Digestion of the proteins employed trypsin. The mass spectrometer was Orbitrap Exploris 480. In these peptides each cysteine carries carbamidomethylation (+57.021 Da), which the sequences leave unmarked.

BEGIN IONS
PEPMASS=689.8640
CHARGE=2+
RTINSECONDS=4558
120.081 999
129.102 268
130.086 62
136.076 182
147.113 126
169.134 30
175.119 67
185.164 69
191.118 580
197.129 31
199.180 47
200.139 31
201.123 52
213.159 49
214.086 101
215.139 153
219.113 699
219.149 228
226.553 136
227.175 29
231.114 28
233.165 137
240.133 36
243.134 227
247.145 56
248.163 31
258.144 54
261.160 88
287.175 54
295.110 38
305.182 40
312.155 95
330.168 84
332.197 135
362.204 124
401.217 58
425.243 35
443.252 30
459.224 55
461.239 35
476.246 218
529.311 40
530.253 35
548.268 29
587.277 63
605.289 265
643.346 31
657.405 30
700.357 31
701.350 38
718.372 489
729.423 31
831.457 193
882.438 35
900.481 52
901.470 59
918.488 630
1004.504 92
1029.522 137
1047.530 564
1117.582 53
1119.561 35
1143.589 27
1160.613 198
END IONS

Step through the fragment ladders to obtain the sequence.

Neutral precursor mass: 1377.713 Da, from m/z 689.8640 at charge 2+.

y ladder as read from the C-terminus, with water plus a proton (19.018) as the base:
y1 147.113: +128.095 = K
y2 248.163: +101.050 = T
y3 305.182: +57.019 = G
y4 362.204: +57.022 = G
y5 476.246: +114.042 = N
y6 605.289: +129.043 = E
y7 718.372: +113.083 = L/I
y8 831.457: +113.085 = L/I
y9 918.488: +87.031 = S
y10 1047.530: +129.042 = E
y11 1160.613: +113.083 = L/I
Between the last y ion and the whole peptide (MH+): 218.11 = a gap that fits A + F (order open)

b fragments, read from the N-terminus, starting with one proton (1.007):
b2 219.113: +218.106 = a gap that fits A + F (order open)
b3 332.197: +113.084 = L/I
b4 461.239: +129.042 = E
b5 548.268: +87.029 = S

Reading, N- to C-terminus: <gap 218.106>LESLLENGGTK (unresolved stretches are given as masses). Read L as L or I.

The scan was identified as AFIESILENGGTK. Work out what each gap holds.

The gap of 218.106 is AF, calculated 218.106.
Its calculated mass is 1377.714 Da, and the precursor gives 1377.713.

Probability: 0.99
Peak labels: 120.081 immonium F | 129.102 y1-H2O | 130.086 y1-NH3 | 147.113 y1 | 191.118 a2 | 199.180 internal-IL-CO | 201.123 internal-SI | 215.139 internal-IE-CO | 219.113 b2 | 227.175 internal-IL | 233.165 internal-FI-CO | 243.134 internal-IE | 248.163 y2 | 261.160 internal-FI | 305.182 y3 | 312.155 internal-IES-H2O | 330.168 internal-IES | 332.197 b3 | 362.204 y4 | 443.252 internal-IESI | 459.224 y5-NH3 | 461.239 b4 | 476.246 y5 | 548.268 b5 | 587.277 y6-H2O | 605.289 y6 | 643.346 b6-H2O | 700.357 y7-H2O | 701.350 y7-NH3 | 718.372 y7 | 831.457 y8 | 900.481 y9-H2O | 901.470 y9-NH3 | 918.488 y9 | 1029.522 y10-H2O | 1047.530 y10 | 1143.589 y11-NH3 | 1160.613 y11